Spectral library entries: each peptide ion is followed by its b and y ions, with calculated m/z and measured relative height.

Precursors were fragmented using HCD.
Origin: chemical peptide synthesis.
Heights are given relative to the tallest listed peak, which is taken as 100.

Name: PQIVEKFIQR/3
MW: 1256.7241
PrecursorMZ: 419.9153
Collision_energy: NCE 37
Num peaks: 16
175.1190 43 y1
226.1186 100 b2
303.1775 41 y2
339.2027 44 b3
346.2161 4 y5^2
410.7374 3 y6^2
416.2616 74 y3
438.2711 11 b4
460.2716 4 y7^2
516.8137 2 y8^2
563.3300 95 y4
567.3137 3 b5
691.4250 37 y5
820.4676 41 y6
919.5359 32 y7
1032.6200 1 y8

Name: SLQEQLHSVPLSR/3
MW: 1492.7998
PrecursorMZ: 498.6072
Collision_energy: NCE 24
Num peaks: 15
201.1234 25 b2
236.6475 6 y4^2
329.1819 3 b3
398.2272 4 y7^2
454.7693 4 y8^2
462.2327 1 b8^2
472.2878 22 y4
518.7985 5 y9^2
571.3562 2 y5
583.3198 32 y10^2
647.3491 100 y11^2
658.3882 7 y6
703.8912 2 y12^2
795.4471 4 y7
908.5312 1 y8

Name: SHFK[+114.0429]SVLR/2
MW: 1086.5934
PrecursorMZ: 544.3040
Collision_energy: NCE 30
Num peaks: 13
175.1190 12 y1
225.0982 77 b2
288.2030 3 y2
372.1666 16 b3
387.2714 3 y3
432.2585 5 y6^2
474.3035 16 y4
500.7880 35 y7^2
614.3045 5 b4
716.4413 33 y5
800.4050 2 b6
863.5098 100 y6
913.4890 3 b7